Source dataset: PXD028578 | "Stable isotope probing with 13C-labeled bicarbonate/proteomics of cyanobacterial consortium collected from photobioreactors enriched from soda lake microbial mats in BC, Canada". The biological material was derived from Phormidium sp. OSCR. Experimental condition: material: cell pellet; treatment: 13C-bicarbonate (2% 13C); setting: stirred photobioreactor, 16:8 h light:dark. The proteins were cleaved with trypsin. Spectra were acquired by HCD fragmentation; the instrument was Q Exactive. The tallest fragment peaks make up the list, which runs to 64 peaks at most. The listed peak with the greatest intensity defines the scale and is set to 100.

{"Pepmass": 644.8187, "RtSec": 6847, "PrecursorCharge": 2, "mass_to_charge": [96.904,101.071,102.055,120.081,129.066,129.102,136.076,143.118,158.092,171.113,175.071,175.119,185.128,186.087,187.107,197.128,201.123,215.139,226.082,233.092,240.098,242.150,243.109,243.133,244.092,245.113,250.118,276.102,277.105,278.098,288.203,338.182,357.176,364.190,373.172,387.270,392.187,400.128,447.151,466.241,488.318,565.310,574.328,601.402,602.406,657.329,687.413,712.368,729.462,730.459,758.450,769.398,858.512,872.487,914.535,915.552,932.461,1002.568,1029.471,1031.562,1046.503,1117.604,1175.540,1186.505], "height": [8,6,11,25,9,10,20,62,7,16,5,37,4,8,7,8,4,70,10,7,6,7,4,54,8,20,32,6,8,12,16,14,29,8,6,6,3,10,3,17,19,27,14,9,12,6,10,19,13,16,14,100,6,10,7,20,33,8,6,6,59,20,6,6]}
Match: LENYGFVQYR - 99%
Explained intensity: 51% | Bonds covered: 8 of 9 | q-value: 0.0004 | Measured neutral mass: 1287.623 Da | Order taken from the database: G5-F6
Matched peaks: 175.119 y1 | 338.182 y2 | 466.241 y3 | 565.310 y4 | 769.398 y6 | 932.461 y7 | 1046.503 y8 | 1175.540 y9 | 243.133 b2 | 357.176 b3 | 158.092 y1-17 | 1029.471 y8-17 | 215.139 a2 | 226.082 internal EN-18 | 244.092 internal EN | 101.071 Imm-Q | 102.055 Imm-E | 120.081 Imm-F | 136.076 Imm-Y
Likely co-fragmented peptide: GLDSGQQITVLR (2+, m/z 643.86): 171.113 b2 | 288.203 y2 | 373.172 b4 | 387.270 y3 | 488.318 y4 | 601.402 y5 | 729.462 y6 | 914.535 y8